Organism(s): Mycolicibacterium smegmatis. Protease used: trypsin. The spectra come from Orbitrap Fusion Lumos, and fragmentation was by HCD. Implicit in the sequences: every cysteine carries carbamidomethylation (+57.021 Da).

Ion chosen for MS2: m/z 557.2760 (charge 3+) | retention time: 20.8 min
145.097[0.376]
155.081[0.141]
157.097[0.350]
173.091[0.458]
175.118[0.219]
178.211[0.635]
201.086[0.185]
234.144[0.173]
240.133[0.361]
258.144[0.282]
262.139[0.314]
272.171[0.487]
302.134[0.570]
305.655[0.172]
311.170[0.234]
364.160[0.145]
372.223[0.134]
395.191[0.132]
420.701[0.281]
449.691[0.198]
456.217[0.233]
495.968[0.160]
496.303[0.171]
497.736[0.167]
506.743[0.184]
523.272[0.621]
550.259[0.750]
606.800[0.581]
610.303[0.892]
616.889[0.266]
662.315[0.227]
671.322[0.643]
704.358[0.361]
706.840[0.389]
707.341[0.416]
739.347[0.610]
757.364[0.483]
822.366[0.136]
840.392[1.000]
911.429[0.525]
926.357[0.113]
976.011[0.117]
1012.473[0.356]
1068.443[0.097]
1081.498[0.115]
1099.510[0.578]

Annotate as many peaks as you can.
175.118 -> y1 +R, 523.272 -> y4 +PNH, 262.139 -> y4^2+, 610.303 -> y5 +S, 305.655 -> y5^2+, 739.347 -> y6 +E, 840.392 -> y7 +T, 420.701 -> y7^2+, 911.429 -> y8 +A, 456.217 -> y8^2+, 1012.473 -> y9 +T, 506.743 -> y9^2+, 1099.510 -> y10 +S, 550.259 -> y10^2+, 606.800 -> y11^2+ +I, 671.322 -> y12^2+ +E, 706.840 -> y13^2+ +A, 757.364 -> y14^2+ +T, 157.097 -> b2 +GV, 258.144 -> b3 +T, 497.736 -> y9-18^2+, 1081.498 -> y10-18, 662.315 -> y12-18^2+, 240.133 -> b3-18, 311.170 -> b4-18, 145.097 -> internal TA-28, 155.081 -> internal TA-18, 173.091 -> internal TA, 201.086 -> internal AE, 302.134 -> internal TAE, 707.341 -> y13^2+ isotope

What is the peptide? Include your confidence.
GVTAEISTATESPNHR
Probability: 0.99

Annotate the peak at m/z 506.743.
m/z 506.743 represents y9^2+, namely the last 9 residues (TATESPNHR), charge 2+.